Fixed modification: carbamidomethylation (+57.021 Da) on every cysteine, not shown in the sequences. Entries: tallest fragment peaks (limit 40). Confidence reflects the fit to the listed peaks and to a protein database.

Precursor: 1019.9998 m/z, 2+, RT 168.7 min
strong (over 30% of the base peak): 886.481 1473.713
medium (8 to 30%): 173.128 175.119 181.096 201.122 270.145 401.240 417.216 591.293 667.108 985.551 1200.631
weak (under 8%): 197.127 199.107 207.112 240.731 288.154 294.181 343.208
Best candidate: TVSFMGSESQVPVVGLMDR
Reliability: 0.90
Formula: C87H143N23O29S2 | Calculated mass: 2037.9863 Da | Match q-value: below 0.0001 | Source protein: WG repeat-containing protein (PA3716, Q9HXS5) | Species: Pseudomonas aeruginosa | Measured neutral mass: 2037.985 Da | Order not shown by the fragments: T1-V2, F4-M5, G6-E8, S9-Q10, P12-V14, G15-D18
Assignments: a2 = 173.128 | y1 = 175.119 | int(VP) = 197.127 | b2 = 201.122 | b3-H2O = 270.145 | b3 = 288.154 | b4-H2O = 417.216 | y5 = 591.293 | y8 = 886.481 | y9 = 985.551 | y11 = 1200.631 | y14 = 1473.713

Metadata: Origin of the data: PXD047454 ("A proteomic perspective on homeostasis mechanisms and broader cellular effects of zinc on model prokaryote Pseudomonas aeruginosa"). Material from Pseudomonas aeruginosa PAO1 was analysed. Sample details: material: cells; medium: M9 minimal medium; time: 16 h (mid-log phase). Proteins were digested with trypsin. Instrument for these spectra: Q Exactive.